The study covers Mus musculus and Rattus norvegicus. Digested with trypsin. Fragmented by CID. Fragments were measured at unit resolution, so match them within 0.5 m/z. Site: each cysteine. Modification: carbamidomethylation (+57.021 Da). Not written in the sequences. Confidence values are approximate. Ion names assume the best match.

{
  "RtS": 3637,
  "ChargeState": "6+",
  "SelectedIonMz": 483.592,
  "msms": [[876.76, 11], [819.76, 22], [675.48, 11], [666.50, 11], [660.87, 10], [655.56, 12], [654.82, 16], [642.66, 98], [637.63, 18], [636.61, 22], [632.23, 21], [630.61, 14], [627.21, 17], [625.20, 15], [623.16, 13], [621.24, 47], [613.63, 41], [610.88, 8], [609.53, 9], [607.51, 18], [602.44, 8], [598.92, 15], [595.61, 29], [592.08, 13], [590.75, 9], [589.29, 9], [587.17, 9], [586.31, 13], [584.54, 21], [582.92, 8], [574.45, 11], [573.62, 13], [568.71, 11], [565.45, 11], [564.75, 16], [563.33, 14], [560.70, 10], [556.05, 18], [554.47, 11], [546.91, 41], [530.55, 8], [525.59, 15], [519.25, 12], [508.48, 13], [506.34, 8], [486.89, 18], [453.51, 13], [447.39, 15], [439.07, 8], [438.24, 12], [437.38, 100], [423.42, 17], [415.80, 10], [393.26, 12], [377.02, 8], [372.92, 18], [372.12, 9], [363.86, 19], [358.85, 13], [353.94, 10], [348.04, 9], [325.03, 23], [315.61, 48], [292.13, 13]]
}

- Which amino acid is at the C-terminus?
  K, that is, lysine.

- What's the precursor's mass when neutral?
  Neutral mass = 6 × (m/z − 1.00728) = 2895.508 Da.

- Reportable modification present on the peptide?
  Yes, namely oxidation on M21.

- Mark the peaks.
  y3 = 372.12, b6^2 = 372.92, b3 = 393.26, b7^2 = 437.38, b4 = 506.34, y4 = 519.25, b9^2 or b14^3 = 530.55, y14^3 = 546.91, y16^3 = 613.63, y17^3 = 642.66, y5 = 666.50, y14^2 = 819.76

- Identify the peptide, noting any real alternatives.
  1. RVHITHEVSSLDTLHALIAHM[Oxidation]FPQK - near certain